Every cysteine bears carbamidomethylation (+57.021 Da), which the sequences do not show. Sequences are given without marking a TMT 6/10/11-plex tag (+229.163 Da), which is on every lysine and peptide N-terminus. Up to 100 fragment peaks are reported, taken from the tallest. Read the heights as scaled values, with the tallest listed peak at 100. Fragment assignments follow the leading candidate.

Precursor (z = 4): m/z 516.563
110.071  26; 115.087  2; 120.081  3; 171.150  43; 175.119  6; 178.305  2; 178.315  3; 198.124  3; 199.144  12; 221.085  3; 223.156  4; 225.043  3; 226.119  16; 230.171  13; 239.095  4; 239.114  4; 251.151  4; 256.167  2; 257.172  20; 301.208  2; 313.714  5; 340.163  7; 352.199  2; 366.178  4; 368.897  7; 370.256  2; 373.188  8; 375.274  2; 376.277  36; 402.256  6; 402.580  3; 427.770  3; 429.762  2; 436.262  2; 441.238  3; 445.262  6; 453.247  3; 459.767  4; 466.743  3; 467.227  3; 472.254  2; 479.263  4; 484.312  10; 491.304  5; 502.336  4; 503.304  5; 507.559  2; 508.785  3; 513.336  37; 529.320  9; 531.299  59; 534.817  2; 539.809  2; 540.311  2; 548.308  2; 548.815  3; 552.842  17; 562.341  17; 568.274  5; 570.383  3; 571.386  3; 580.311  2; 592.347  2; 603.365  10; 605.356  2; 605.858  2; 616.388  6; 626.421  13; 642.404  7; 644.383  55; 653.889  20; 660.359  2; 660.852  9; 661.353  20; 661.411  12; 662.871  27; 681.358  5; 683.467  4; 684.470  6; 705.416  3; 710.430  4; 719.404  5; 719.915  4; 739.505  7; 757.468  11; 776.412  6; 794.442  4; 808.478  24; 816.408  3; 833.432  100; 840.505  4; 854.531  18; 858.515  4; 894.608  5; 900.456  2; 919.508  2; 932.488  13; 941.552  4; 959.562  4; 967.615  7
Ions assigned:
376.277 y1
513.336 y2
257.172 y2++
626.421 y3
313.714 y3++
739.505 y4
370.256 y4++
854.531 y5
427.770 y5++
967.615 y6
484.312 y6++
552.842 y7++
368.897 y7+++
603.365 y8++
402.580 y8+++
653.889 y9++
436.262 y9+++
710.430 y10++
301.208 b1
402.256 b2
531.299 b3
644.383 b4
757.468 b5
858.515 b6
959.562 b7
548.815 b8++
605.356 b9++
662.871 b10++
840.505 b6-H2O
941.552 b7-H2O
539.809 b8-H2O++
503.304 a3
616.388 a4
223.156 internal HI-CO
239.114 internal TH
251.151 internal HI
340.163 internal TTH
352.199 internal THI
366.178 internal HID
453.247 internal ITTH
467.227 internal THID
479.263 internal HIDI
110.071 imm. H
230.171 intact tag
540.311 b8-H2O++ M+1
605.858 b9++ M+1
Top hit: ATEIITTHIDILHK
Posterior probability: 99%
Chemical formula: C88[13C]8H161N21[15N]2O26
Theoretical neutral mass: 2062.2192 Da
Cleavages seen: 13 of 13
Order not shown by the fragments: none

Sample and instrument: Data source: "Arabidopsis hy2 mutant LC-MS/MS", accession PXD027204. Material from Arabidopsis thaliana was analysed. Recorded for this sample: strain: Col-4; material: seedlings; genotype: wild type; medium: half-strength Murashige and Skoog, 1% sucrose, agar; fraction: 5. The protease used was trypsin. Acquired on Orbitrap Fusion Lumos with HCD.